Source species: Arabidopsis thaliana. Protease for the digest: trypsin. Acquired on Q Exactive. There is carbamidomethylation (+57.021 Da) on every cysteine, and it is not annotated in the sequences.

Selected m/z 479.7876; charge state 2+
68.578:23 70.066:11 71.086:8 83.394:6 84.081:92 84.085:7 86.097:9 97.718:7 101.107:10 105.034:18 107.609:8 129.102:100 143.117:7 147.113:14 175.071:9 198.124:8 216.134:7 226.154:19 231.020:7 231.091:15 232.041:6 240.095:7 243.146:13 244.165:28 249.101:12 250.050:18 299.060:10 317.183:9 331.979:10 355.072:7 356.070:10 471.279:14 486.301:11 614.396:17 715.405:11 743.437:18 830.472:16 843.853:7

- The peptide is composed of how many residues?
  It contains 10 residues.

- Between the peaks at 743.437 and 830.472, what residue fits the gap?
  The gap amounts to 87.035; the matching residue is serine (S) at residue mass 87.032.

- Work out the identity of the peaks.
  147.113: y1, 244.165: y2, 486.301: y5, 743.437: y8, 830.472: y9, 216.134: b2, 715.405: b8, 129.102: y1-H2O, 226.154: y2-H2O, 198.124: b2-H2O, 101.107: a1, 471.279: parent-NH3 2+, 243.146: internal GGK, 70.066: imm. P, 84.081: imm. K-NH3, 86.097: imm. L/I

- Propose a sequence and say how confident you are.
  - KSSGIGGKPK (high, 99%)

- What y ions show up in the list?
  y1, y2, y5, y8 and y9.

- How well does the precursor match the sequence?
  A theoretical m/z of 479.7876 puts the error at -0.1 ppm.

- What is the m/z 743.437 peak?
  Assignment for m/z 743.437: y8, i.e. the last 8 residues (SGIGGKPK), charge 1+.

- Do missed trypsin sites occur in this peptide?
  Yes: after K1 (1 in all).